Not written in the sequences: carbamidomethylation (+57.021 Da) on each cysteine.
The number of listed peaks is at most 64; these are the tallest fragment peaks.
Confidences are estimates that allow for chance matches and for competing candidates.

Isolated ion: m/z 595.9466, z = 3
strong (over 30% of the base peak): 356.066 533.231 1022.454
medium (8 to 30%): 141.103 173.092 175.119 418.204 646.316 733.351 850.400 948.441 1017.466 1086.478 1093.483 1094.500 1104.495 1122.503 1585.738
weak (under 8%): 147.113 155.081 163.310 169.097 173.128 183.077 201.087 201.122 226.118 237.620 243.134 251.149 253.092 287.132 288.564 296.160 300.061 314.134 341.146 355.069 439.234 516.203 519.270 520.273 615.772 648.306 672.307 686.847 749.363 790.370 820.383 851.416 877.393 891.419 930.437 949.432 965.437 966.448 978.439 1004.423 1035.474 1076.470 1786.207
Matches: {"EALELHDTGSSIN[+0.9840]NER": "high, 98%"}
Mods: deamidation on N13 | Chemical formula: C72H116N22O31 | Calculated mass: 1784.8177 Da | Precursor error: +0.2 ppm | Intensity explained: 56% | Backbone bonds with an ion: 12 of 15 | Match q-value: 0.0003 | Measured neutral mass: 1784.818 Da
Fragment annotation:
a2: 173.092
int. SI-CO: 173.128
y1: 175.119
b2-H2O: 183.077
b2: 201.087
int. SI: 201.122
int. LE: 243.134
int. LH: 251.149
int. HD: 253.092
y2-NH3: 287.132
b3-H2O: 296.160
y3: 418.204
y4-NH3: 516.203
y4: 533.231
y11^2+: 615.772
y5: 646.316
y12^2+: 672.307
y6: 733.351
b7-H2O: 790.370
y7: 820.383
y8: 877.393
b8-H2O: 891.419
b9-H2O: 948.441
b9: 966.448
y9: 978.439
b10-H2O: 1035.474
y10-NH3: 1076.470
y10: 1093.483
b11-H2O: 1122.503
y14: 1585.738

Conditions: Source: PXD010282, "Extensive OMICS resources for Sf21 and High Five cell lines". The study's record names Spodoptera frugiperda and Trichoplusia ni. The sample: strain: High Five; material: cells; extract: tryptic peptides, high pH reversed-phase prefractionated; method: MaxQuant Andromeda peak list, HCD FTMS. Cleavage enzyme: trypsin. These are deconvoluted peaks, so an ion of higher charge, the precursor included, can appear at its 1+ m/z.